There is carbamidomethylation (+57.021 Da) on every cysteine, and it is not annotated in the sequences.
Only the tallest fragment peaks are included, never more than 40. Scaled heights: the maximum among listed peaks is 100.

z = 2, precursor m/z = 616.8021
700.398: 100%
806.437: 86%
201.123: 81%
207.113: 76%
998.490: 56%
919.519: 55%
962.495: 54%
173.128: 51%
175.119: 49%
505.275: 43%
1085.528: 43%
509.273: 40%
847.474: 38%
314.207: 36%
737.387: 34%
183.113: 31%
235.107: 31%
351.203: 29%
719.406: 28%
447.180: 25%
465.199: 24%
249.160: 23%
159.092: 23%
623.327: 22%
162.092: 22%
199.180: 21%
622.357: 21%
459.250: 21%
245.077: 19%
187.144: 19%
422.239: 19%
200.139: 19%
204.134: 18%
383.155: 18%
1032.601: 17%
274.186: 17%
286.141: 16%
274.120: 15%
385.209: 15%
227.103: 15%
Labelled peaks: 204.134 (y2), 351.203 (y3), 422.239 (y4), 509.273 (y5), 622.357 (y6), 737.387 (y7), 998.490 (y10), 1085.528 (y11), 235.107 (b2), 274.120 (b3-H2O), 207.113 (a2)
Peptide: FSGGFDISAFGK - 99%
Calculated monoisotopic mass: 1231.5873 Da
Bond coverage: 8 of 11
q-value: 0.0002
Order not fixed by the main ion series: G3-F5, G11-K12
Probably co-isolated: VGIDFPSIEVR, charge 2, m/z 616.34; its peaks: 175.119 (y1), 274.186 (y2), 385.209 (b4), 700.398 (y6), 847.474 (y7), 962.495 (y8)

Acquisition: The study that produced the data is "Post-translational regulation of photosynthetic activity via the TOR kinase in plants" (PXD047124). Sampled organism(s): Nicotiana benthamiana. The sample: material: leaf; treatment: biotin labelling; time: 30 min; extract: streptavidin enrichment of biotinylated proteins. Digestion protease: trypsin. Fragmentation by HCD; spectra measured on Q Exactive.